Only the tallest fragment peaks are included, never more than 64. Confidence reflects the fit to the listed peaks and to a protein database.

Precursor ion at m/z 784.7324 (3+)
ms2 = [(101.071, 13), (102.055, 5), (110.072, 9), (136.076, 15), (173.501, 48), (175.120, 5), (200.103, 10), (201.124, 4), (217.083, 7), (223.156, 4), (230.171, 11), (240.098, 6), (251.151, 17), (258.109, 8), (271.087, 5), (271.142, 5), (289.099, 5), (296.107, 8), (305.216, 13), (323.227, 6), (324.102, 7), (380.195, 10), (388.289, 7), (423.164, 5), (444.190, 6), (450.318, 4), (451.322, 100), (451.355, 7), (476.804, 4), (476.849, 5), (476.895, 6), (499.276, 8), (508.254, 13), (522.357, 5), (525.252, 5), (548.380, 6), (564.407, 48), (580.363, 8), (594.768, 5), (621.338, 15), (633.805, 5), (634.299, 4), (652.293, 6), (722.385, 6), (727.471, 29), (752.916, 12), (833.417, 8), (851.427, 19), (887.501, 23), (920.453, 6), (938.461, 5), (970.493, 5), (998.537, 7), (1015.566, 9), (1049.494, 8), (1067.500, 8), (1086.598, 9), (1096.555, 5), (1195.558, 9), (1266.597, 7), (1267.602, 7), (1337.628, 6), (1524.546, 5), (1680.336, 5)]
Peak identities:
mz,ion
451.32,y1
564.41,y2
727.47,y3
887.50,y4
1015.57,y5
1086.60,y6
251.15,b2
380.20,b3
508.25,b4
621.34,b5
722.39,b6
851.43,b7
938.46,b8
1067.50,b9
1195.56,b10
1266.60,b11
633.81,b11++
1337.63,b12
998.54,y5-NH3
833.42,b7-H2O
920.45,b8-H2O
1049.49,b9-H2O
525.25,b9-H2O++
223.16,a2
200.10,internal QA
217.08,internal ES
240.10,internal EQ-H2O
258.11,internal EQ
271.14,internal QAA
289.10,internal QC[Carbamidomethyl]
296.11,internal C[Carbamidomethyl]Y-CO
324.10,internal C[Carbamidomethyl]Y
101.07,imm Q
102.06,imm E
110.07,imm H
136.08,imm Y
305.22,tag ion
1267.60,b11 isotope
Suggested sequence: LHEQLTESEQAAQC[Carbamidomethyl]YIK[TMTpro], confident, 99%
Modified residues: carbamidomethylation on C14 and a TMTpro tag on K17 | Elemental formula: C95[13C]7H163N25[15N]2O34S | Bonds covered: 15 of 16 | Measured neutral mass: 2351.175 Da | Residues the ladder does not order: L1-H2

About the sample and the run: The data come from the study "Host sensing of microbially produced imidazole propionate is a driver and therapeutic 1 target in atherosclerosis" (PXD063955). The origin of the sample is Mus musculus. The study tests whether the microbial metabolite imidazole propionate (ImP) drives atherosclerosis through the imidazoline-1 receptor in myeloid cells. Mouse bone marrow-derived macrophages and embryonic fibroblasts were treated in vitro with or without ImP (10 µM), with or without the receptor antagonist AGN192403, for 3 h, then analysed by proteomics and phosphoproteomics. The protein sample was treated with trypsin for digestion. Run on Orbitrap Fusion, fragmented with HCD.